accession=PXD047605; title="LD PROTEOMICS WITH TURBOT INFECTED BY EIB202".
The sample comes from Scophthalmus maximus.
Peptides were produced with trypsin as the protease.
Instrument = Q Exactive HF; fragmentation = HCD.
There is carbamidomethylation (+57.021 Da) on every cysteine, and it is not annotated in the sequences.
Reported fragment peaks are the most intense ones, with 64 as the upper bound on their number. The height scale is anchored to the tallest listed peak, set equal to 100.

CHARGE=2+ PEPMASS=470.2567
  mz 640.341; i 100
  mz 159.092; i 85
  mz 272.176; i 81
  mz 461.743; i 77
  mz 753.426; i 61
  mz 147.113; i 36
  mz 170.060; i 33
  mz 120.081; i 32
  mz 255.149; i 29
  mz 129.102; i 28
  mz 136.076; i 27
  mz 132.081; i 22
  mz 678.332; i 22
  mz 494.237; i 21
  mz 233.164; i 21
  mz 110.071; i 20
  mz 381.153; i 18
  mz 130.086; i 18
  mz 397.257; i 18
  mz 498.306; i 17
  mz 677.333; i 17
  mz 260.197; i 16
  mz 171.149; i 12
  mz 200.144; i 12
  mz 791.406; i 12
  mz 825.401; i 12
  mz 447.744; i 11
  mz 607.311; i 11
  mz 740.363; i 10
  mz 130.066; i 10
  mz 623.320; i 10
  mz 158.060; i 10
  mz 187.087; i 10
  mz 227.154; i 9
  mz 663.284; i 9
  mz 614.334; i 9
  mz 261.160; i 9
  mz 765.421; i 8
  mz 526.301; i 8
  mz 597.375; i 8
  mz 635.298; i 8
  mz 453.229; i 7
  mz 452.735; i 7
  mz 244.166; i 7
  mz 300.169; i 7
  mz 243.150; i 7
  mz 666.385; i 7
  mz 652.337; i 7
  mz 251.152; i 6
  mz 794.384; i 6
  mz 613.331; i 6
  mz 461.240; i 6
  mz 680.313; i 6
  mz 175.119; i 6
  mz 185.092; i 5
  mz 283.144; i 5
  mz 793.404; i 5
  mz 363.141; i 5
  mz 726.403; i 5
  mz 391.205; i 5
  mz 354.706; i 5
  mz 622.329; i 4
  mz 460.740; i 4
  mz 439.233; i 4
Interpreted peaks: 147.113 = y(1); 260.197 = y(2); 397.257 = y(3); 526.301 = y(4); 640.341 = y(5); 753.426 = y(6); 300.169 = b(2); 680.313 = b(5); 793.404 = b(6); 129.102 = y(1)-H2O; 130.086 = y(1)-NH3; 622.329 = y(5)-H2O; 623.320 = y(5)-NH3; 663.284 = b(5)-NH3; 272.176 = a(2); 461.743 = p-NH3++; 251.152 = int HL; 363.141 = int NEH-H2O; 381.153 = int NEH; 494.237 = int INEH; 110.071 = immonium H; 159.092 = immonium W
Sequences that fit:
1. WINEHLK - near certain
Modified residues: none; Calculated mass: 938.4974 Da; Precursor error: +1.5 ppm; Bond coverage: 6 of 6; Order taken from the database: none